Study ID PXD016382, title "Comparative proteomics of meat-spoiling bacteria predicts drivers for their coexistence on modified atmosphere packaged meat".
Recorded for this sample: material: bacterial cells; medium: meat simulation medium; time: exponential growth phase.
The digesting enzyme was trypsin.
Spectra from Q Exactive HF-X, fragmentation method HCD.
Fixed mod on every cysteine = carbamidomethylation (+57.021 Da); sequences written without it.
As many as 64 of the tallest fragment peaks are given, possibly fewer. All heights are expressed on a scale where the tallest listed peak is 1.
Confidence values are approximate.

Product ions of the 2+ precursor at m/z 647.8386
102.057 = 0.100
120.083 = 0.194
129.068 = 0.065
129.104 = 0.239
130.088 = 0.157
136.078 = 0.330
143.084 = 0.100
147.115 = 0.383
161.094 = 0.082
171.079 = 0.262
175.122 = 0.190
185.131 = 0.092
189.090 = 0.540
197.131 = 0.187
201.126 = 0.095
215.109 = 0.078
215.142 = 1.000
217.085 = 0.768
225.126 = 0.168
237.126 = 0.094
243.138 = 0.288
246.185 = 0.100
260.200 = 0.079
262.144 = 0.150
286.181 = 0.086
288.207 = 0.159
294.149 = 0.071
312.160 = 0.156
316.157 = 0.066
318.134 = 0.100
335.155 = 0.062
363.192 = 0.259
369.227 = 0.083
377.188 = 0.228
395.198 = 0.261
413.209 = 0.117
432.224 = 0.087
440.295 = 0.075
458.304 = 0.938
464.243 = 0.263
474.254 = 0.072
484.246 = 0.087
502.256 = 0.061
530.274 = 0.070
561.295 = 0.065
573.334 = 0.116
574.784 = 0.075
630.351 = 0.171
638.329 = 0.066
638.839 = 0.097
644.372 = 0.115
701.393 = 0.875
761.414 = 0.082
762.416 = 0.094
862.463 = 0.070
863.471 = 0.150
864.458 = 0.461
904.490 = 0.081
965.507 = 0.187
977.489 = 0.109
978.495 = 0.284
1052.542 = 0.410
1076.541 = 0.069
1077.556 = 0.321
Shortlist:
1. ELSTYGADPTIK, very strong
PTMs: none | Theoretical neutral mass: 1293.6452 Da | Precursor error: +13.4 ppm | Matched intensity: 57% | Bond coverage: 9 of 11 | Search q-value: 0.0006 | Neutral mass: 1293.663 Da
What each peak is: 102.057 [a1]; 129.068 [int. GA]; 129.104 [y1-H2O]; 130.088 [y1-NH3]; 136.078 [imm Y]; 147.115 [y1]; 161.094 [int. ST-CO]; 171.079 [int. ST-H2O]; 189.090 [int. ST]; 201.126 [int. LS]; 215.142 [a2]; 225.126 [b2-H2O]; 243.138 [b2]; 260.200 [y2]; 312.160 [b3-H2O]; 413.209 [b4-H2O]; 440.295 [y4-H2O]; 458.304 [y4]; 474.254 [y9-H2O(2+)]; 573.334 [y5]; 638.839 [precursor-H2O(2+)]; 644.372 [y6]; 701.393 [y7]; 864.458 [y8]; 965.507 [y9]; 1052.542 [y10]